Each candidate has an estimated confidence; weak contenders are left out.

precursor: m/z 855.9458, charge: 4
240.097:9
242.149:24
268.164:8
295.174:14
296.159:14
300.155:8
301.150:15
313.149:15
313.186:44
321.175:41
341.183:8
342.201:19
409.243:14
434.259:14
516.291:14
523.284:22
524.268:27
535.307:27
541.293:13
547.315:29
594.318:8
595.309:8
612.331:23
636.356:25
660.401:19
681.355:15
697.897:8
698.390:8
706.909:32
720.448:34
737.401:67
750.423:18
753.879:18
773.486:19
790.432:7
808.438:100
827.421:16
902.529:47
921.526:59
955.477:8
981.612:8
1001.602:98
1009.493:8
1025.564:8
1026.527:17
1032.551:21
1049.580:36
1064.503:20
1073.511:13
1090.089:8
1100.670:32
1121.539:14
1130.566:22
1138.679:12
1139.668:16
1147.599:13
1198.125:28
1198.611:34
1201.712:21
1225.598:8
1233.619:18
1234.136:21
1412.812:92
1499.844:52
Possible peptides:
- QALLDASQQATDEDVFREQLLQIATTTLSSK [very strong, 99%]
Modified residues: none
Theoretical neutral mass: 3419.7420 Da
Precursor error: +3.5 ppm
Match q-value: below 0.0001
Source protein: CCT-beta (PTTT1_LOCUS20717, A0A8J9S5J9)
Protein's organism: Phaeodactylum tricornutum
Annotated peaks:
240.097:9 (unknown)
242.149:24 (internal QL)
268.164:8 (unknown)
295.174:14 (b3-H2O)
296.159:14 (b3-NH3)
300.155:8 (internal LDA)
301.150:15 (internal QAT)
313.149:15 (unknown)
313.186:44 (b3)
321.175:41 (y3)
341.183:8 (unknown)
342.201:19 (internal LLD)
409.243:14 (b4-NH3)
434.259:14 (y4)
516.291:14 (y10-H2O++)
523.284:22 (b5-H2O)
524.268:27 (b5-NH3)
535.307:27 (y5)
541.293:13 (b5)
547.315:29 (unknown)
594.318:8 (b6-H2O)
595.309:8 (b6-NH3)
612.331:23 (b6)
636.356:25 (y6)
660.401:19 (unknown)
681.355:15 (b7-H2O)
697.897:8 (unknown)
698.390:8 (unknown)
706.909:32 (unknown)
720.448:34 (unknown)
737.401:67 (y7)
750.423:18 (unknown)
753.879:18 (unknown)
773.486:19 (unknown)
790.432:7 (y8-H2O)
808.438:100 (y8)
827.421:16 (b8)
902.529:47 (unknown)
921.526:59 (y9)
955.477:8 (b9)
981.612:8 (unknown)
1001.602:98 (unknown)
1009.493:8 (b18++)
1025.564:8 (y18++)
1026.527:17 (b10)
1032.551:21 (y10-NH3)
1049.580:36 (y10)
1064.503:20 (b19-H2O++)
1073.511:13 (b19++)
1090.089:8 (y19++)
1100.670:32 (unknown)
1121.539:14 (b20-NH3++)
1130.566:22 (unknown)
1138.679:12 (unknown)
1139.668:16 (unknown)
1147.599:13 (y20++)
1198.125:28 (y21++)
1198.611:34 (unknown)
1201.712:21 (unknown)
1225.598:8 (unknown)
1233.619:18 (y22++)
1234.136:21 (unknown)
1412.812:92 (unknown)
1499.844:52 (unknown)

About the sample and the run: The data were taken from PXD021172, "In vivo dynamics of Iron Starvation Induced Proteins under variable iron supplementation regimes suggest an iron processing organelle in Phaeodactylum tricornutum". Species of origin: Phaeodactylum tricornutum. Sample conditions: material: cells. For digestion, trypsin was used. Instrument used: Q Exactive Plus.